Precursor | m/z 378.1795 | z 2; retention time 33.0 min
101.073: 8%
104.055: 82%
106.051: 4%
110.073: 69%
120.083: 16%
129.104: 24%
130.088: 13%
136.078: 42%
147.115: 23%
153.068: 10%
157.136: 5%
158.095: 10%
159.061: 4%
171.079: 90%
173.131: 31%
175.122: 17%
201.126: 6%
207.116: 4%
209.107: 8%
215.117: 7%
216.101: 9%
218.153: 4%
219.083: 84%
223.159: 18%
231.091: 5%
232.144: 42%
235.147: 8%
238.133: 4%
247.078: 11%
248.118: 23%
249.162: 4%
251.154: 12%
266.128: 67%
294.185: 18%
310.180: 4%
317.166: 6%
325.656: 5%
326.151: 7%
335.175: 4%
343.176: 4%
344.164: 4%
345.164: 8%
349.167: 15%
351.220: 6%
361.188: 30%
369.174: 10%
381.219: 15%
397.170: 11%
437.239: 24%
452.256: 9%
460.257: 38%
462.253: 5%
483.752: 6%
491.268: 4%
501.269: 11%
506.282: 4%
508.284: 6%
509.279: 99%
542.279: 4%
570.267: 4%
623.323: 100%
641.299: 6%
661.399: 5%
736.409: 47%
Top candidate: DMGASFK 0.99
PTMs: none | Calculated mass: 754.3320 Da | Precursor mass error: +16.5 ppm | Measured neutral mass: 754.344 Da | Stretches of unproven order: D1-M2
Fragment assignments: 104.06 is imm. M; 120.08 is imm. F; 129.10 is y1-H2O; 130.09 is y1-NH3; 147.12 is y1; 216.10 is internal GAS; 219.08 is a2; 247.08 is b2; 294.19 is y2; 369.17 is prec-H2O²⁺; 381.22 is y3; 452.26 is y4; 491.27 is y5-H2O; 509.28 is y5
Apparently also in the isolation window: MGAHIYVEGR, charge 3, m/z 378.20; its peaks: 175.12 is y1; 232.14 is y2; 361.19 is y3; 397.17 is b4; 460.26 is y4; 623.32 is y5; 736.41 is y6

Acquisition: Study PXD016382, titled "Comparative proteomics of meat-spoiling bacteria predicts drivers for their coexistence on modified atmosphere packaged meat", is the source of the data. Cleavage enzyme: trypsin. Mass spectrometer: Q Exactive HF-X. Fragmentation method: HCD.